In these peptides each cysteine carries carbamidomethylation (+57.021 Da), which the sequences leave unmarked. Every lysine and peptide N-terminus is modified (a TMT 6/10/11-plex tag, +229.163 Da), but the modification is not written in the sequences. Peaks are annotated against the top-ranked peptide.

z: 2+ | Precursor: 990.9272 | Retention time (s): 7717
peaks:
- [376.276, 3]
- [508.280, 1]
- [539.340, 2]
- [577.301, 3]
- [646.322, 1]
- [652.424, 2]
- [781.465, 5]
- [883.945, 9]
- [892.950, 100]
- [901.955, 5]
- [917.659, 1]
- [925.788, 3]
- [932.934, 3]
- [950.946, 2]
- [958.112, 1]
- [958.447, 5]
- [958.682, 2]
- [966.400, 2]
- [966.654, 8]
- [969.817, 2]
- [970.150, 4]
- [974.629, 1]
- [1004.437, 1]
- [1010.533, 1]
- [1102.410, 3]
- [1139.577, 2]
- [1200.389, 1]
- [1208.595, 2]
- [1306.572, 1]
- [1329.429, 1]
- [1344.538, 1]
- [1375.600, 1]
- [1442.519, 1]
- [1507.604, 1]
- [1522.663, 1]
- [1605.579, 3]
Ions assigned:
376.28: y1
539.34: y2
652.42: y3
781.47: y4
1010.53: y6
1139.58: y7
1306.57: y8
508.28: b2
1200.39: b7
1329.43: b8
1442.52: b9
1605.58: b10
1208.60: y8-H3PO4
1375.60: y9-H3PO4
1522.66: y10-H3PO4
577.30: b3-H3PO4
1102.41: b7-H3PO4
1344.54: b9-H3PO4
1507.60: b10-H3PO4
Top hit: MFS[Phospho]S[Phospho]ENDELYK - 99%
Modified residues: phosphorylation on S3 and phosphorylation on S4; Formula: C75[13C]8H129N15[15N]2O32P2S; Calculated mass: 1979.8395 Da; Precursor error: +0.2 ppm; Intensity explained: 20%; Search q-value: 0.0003; Taxon: Plasmodium falciparum; Measured neutral mass: 1979.840 Da

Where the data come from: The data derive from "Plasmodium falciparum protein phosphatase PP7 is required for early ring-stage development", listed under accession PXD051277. The analysed material came from Plasmodium falciparum 3D7. Experimental condition: strain: 3D7 DiCre PP7-HA:loxP; material: schizonts (saponin-lysed parasite pellet); medium: RPMI 1640 with Albumax II in human erythrocytes; extract: SMOAC phosphopeptide enrichment, basic reversed-phase fractionation; tmt channels: vehicle (DMSO) vs rapamycin-induced PP7 disruption, 5 each; fraction: fraction 4. Protein cleavage by trypsin. Spectra were recorded on Orbitrap Eclipse using CID fragmentation.